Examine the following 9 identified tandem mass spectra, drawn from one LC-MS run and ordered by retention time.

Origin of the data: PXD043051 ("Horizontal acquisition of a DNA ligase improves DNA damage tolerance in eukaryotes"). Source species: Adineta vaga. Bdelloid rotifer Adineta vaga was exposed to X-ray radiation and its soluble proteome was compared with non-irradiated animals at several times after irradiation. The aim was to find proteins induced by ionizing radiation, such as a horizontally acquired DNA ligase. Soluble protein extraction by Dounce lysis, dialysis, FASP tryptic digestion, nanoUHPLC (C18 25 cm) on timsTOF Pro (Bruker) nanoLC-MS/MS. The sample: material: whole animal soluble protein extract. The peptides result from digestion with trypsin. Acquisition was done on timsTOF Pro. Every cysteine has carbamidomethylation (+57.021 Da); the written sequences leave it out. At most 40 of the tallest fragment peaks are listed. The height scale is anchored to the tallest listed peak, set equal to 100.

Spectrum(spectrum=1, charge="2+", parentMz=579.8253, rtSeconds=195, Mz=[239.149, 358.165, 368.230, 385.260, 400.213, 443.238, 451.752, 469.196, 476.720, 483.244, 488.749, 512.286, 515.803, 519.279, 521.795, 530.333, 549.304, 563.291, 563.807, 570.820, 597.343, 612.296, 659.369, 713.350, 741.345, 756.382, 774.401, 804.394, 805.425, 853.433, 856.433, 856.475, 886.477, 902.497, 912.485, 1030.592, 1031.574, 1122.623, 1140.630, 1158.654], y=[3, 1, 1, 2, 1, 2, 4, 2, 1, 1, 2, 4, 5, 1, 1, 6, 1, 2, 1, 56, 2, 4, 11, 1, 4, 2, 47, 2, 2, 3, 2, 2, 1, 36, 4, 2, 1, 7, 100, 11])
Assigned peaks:
b2-H2O	239.149
b3-NH3	368.230
b3	385.260
y7-NH3++	443.238
y7++	451.752
y8++	515.803
y4	530.333
p-H2O++	570.820
b5-NH3	612.296
y5	659.369
b6-NH3	741.345
y6-H2O	756.382
y6	774.401
b7-H2O	853.433
y7	902.497
y8	1030.592
p	1158.654
Best candidate: QKKDEELLR
Conf.: 99%
Backbone bonds with an ion: 5 of 8
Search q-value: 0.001
Protein match: UBX domain-containing protein 4 (EDS130_LOCUS2806, A0A814YEV4)

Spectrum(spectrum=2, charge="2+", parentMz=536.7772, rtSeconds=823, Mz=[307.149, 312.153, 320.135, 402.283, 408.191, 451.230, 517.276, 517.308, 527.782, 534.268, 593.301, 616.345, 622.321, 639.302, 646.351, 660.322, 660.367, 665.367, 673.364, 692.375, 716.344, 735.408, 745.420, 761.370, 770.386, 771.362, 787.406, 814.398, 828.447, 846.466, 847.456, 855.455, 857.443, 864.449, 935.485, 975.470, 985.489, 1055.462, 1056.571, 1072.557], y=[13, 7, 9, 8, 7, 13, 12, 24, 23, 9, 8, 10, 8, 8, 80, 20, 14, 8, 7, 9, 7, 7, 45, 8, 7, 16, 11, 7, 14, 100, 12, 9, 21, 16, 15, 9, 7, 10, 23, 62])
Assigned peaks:
b3-H2O	320.135
y3	408.191
b4	451.230
b5-H2O	534.268
y5	622.321
b6	665.367
y6	735.408
y7	864.449
y8	935.485
Best candidate: HAEITLTCK
Conf.: 90%
Backbone bonds with an ion: 5 of 8
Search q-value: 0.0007

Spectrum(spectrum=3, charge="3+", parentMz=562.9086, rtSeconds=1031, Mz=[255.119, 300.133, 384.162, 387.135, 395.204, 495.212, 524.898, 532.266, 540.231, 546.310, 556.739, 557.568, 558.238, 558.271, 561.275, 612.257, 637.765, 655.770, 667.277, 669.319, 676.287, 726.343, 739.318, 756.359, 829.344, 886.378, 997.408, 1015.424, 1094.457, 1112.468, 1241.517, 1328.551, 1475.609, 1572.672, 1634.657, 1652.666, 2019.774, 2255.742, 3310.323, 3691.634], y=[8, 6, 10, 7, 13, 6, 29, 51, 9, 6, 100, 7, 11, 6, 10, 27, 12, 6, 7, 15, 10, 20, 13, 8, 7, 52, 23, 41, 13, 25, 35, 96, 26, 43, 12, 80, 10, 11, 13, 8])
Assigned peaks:
PEC internal	387.135
y3	395.204
GHHY internal	495.212
y13+++	524.898
y4	532.266
y9++	556.739
y10-H2O++	612.257
b11-H2O++	637.765
y11-H2O++	655.770
y5	669.319
y6	726.343
y7	886.378
y8-H2O	997.408
y8	1015.424
y9-H2O	1094.457
y9	1112.468
y10	1241.517
y11	1328.551
y12	1475.609
y13	1572.672
Best candidate: NPFSEPECGHHYGR
Conf.: 99%
Backbone bonds with an ion: 11 of 13
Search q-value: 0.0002

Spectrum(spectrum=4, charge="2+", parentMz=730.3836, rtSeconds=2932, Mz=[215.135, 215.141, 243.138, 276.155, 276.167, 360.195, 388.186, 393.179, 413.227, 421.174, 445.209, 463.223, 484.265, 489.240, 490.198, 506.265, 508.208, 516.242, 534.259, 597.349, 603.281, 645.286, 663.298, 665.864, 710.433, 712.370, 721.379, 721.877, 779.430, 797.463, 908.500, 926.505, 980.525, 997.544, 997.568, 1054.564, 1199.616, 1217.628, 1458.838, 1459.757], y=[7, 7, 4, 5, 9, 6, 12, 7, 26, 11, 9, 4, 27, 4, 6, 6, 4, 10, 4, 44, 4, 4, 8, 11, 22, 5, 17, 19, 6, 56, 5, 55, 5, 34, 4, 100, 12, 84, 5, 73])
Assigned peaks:
a2	215.141
b2	243.138
y2	276.167
b3-H2O	388.186
y3	413.227
YGAE internal	421.174
b4-H2O	445.209
b4	463.223
y4	484.265
a5	506.265
b5-H2O	516.242
b5	534.259
y5	597.349
b6-H2O	645.286
b6	663.298
y12++	665.864
y6	710.433
p-H2O++	721.379
p-NH3++	721.877
y7	797.463
y8-H2O	908.500
y8	926.505
y9-NH3	980.525
y9	997.544
y10	1054.564
y11-H2O	1199.616
y11	1217.628
p	1459.757
Best candidate: ELYGAESLLAHTR
Conf.: 99%
Backbone bonds with an ion: 11 of 12
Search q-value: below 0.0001

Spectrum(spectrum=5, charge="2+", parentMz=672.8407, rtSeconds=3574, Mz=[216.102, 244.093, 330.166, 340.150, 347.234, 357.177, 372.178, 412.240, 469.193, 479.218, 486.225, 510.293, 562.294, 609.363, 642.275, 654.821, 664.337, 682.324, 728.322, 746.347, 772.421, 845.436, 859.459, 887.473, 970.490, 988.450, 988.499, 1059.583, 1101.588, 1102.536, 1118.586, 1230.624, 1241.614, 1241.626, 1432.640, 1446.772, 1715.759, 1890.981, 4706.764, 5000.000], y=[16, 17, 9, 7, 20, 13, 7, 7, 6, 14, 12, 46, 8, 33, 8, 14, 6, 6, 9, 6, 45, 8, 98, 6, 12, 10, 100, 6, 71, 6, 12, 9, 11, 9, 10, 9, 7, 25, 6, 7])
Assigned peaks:
b2	244.093
LES internal	330.166
b3-NH3	340.150
y3	347.234
b3	357.177
ELE internal	372.178
b4-NH3	469.193
ESYV internal	479.218
b4	486.225
y4	510.293
y5	609.363
y6	772.421
y7	859.459
y8-H2O	970.490
y8	988.499
y9	1101.588
y10	1230.624
Best candidate: NELESYVYSLK
Conf.: 99%
Backbone bonds with an ion: 8 of 10
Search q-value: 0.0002

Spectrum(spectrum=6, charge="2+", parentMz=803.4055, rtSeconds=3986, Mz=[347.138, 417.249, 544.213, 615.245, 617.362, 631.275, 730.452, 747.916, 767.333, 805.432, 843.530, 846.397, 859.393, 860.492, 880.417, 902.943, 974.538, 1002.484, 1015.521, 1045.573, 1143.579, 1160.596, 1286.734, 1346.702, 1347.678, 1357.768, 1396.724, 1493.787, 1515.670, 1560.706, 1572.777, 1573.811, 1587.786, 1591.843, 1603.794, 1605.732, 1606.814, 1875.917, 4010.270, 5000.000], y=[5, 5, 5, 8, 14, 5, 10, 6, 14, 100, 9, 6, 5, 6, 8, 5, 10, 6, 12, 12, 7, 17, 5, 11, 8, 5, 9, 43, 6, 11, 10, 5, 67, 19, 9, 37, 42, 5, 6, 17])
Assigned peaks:
b3	347.138
b5-NH3	544.213
b6-NH3	615.245
b8	859.393
y7	860.492
y8	974.538
y9	1045.573
y10-NH3	1143.579
y10	1160.596
y12	1346.702
Best candidate: QMSVDANLCELVVK
Conf.: 90%
Backbone bonds with an ion: 7 of 13
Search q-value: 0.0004

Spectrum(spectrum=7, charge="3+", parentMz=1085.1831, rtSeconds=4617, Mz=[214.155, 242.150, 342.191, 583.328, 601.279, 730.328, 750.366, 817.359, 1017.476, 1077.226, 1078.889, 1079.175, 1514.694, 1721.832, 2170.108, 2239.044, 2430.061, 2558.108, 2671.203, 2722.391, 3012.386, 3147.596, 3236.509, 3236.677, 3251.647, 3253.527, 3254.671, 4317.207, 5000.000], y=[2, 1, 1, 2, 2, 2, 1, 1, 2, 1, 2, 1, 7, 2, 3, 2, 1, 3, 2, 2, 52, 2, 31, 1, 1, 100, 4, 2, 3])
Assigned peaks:
a2	214.155
b2	242.150
b5	583.328
y5	601.279
y6	730.328
y7	817.359
y9	1017.476
p-H2O+++	1079.175
y14	1514.694
b15-H2O	1721.832
y22	2430.061
y23	2558.108
y24	2671.203
y27	3012.386
p	3253.527
Best candidate: QIPLMIQDFQDHSSVPVDGESLSEAMHSR
Conf.: 90%
Backbone bonds with an ion: 9 of 28
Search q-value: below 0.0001

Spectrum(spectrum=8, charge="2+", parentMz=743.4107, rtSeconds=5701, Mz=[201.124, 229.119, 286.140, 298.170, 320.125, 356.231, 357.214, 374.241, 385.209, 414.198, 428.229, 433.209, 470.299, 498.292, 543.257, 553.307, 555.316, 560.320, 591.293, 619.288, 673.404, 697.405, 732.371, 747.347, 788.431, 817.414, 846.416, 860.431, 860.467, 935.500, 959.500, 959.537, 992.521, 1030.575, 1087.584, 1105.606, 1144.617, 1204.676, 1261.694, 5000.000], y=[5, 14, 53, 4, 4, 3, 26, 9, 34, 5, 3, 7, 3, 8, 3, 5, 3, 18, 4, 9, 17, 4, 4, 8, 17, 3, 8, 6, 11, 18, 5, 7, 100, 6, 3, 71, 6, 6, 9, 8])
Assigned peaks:
a2	201.124
b2	229.119
y5	697.405
y6	860.467
y7	959.537
y8	1030.575
y9	1144.617
Best candidate: IDINAVYYFLVR
Conf.: 90%
Backbone bonds with an ion: 6 of 11
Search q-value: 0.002

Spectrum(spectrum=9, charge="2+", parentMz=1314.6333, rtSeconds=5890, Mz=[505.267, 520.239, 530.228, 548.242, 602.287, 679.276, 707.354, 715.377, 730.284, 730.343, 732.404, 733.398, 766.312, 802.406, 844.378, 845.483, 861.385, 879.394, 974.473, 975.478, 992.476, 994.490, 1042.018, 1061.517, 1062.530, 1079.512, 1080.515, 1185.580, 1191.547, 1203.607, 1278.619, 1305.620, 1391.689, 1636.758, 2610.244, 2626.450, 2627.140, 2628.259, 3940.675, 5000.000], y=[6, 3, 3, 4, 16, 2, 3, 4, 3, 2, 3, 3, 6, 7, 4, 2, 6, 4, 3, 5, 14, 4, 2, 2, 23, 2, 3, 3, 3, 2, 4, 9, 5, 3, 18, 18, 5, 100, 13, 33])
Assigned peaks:
a5	520.239
b5-H2O	530.228
b5	548.242
y4	602.287
b6	679.276
y5	715.377
b7	766.312
y6	802.406
b8-H2O	861.385
b8	879.394
b9-H2O	974.473
y17++	975.478
b9	992.476
b10-H2O	1061.517
y8	1062.530
b10	1079.512
b10 13C	1080.515
y9	1191.547
y10	1278.619
p-H2O++	1305.620
y11	1391.689
y14	1636.758
p	2628.259
Best candidate: EMSSIMSLISGTLSEPYSIYTYR
Conf.: 99%
Backbone bonds with an ion: 13 of 22
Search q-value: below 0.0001